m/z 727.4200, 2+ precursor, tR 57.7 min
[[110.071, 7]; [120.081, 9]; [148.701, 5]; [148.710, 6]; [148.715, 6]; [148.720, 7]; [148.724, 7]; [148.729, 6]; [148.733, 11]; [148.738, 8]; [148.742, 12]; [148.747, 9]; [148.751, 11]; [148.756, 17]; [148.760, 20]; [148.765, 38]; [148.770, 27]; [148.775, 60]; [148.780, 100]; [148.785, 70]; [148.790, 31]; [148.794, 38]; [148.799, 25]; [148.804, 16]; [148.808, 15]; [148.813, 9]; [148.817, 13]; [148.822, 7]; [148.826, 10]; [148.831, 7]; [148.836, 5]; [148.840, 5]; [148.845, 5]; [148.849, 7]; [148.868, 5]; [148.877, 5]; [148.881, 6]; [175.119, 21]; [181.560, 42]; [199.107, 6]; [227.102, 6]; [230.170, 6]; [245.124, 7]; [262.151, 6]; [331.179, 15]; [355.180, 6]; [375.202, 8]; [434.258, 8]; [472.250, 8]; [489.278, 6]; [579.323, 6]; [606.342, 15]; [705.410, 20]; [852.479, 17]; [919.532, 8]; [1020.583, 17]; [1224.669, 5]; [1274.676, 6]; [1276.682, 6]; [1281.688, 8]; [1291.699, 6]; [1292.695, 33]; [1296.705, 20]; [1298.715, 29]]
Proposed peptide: (tmtpro)-ETAVFINISR
P(correct): 0.90
Modified residues: a TMTpro tag on the N-terminus
Chemical formula: C59[13C]7H109N15[15N]2O19
Calculated mass: 1452.8261 Da
Precursor error: -0.5 ppm
Explained intensity: 14%
Backbone bonds with an ion: 8 of 9
Protein's organism: Homo sapiens
Measured neutral mass: 1452.825 Da
Order not fixed by the main ion series: N7-I8
What each peak is: 175.119 [y1+] | 262.151 [y2+] | 489.278 [y4+] | 919.532 [y8+] | 1020.583 [y9+] | 434.258 [b1+] | 606.342 [b3+] | 705.410 [b4+] | 852.479 [b5+] | 245.124 [y2-NH3+] | 472.250 [y4-NH3+] | 120.081 [Imm-F]

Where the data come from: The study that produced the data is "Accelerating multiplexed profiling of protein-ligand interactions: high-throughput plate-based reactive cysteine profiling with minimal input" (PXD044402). The sample comes from Homo sapiens. Recorded for this sample: strain: HEK293T; material: cell lysate; extract: DBIA-labelled cysteine peptides, streptavidin enrichment. Enzymatic digestion was performed using trypsin. MS instrument: Orbitrap Eclipse | fragmentation: HCD.